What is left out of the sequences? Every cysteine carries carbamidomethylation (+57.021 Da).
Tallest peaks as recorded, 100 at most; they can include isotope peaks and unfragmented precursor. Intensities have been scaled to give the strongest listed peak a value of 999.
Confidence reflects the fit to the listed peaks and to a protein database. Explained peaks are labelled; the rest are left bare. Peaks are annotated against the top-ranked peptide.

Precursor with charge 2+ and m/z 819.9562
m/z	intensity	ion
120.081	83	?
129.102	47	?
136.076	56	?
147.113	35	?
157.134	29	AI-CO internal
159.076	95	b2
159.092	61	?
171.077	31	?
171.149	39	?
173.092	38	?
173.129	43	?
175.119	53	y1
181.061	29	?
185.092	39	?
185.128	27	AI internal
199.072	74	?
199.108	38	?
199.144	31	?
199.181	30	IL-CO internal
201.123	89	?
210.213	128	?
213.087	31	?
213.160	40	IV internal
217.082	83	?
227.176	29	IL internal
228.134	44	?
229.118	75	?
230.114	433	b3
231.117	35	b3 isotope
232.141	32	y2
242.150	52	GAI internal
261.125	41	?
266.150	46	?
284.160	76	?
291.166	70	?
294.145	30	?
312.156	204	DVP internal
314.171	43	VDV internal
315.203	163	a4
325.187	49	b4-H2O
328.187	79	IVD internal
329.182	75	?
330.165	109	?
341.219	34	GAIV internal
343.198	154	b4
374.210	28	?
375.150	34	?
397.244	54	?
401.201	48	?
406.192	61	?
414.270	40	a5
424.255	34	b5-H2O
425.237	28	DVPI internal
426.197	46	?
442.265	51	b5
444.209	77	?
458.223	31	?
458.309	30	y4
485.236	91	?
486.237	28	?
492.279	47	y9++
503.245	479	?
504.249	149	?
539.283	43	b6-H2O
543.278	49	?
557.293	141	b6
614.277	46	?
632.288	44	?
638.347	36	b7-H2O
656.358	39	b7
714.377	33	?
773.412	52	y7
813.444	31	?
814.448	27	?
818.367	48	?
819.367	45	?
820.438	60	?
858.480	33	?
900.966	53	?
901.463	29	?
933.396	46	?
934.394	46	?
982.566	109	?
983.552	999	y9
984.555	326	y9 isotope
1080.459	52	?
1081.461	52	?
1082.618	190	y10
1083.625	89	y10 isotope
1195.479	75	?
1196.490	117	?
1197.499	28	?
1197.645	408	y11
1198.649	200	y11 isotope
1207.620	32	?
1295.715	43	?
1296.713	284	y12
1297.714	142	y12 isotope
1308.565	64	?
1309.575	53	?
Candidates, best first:
- TGAIVDVPIGEEILGR, probability 99%
Modifications: none
Chemical formula: C72H123N19O24
Cleavages seen: 10 of 15
Residues the ladder does not order: T1-G2, P8-I9, G10-E12

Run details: The protease used was trypsin. Spectra were acquired on Q Exactive HF.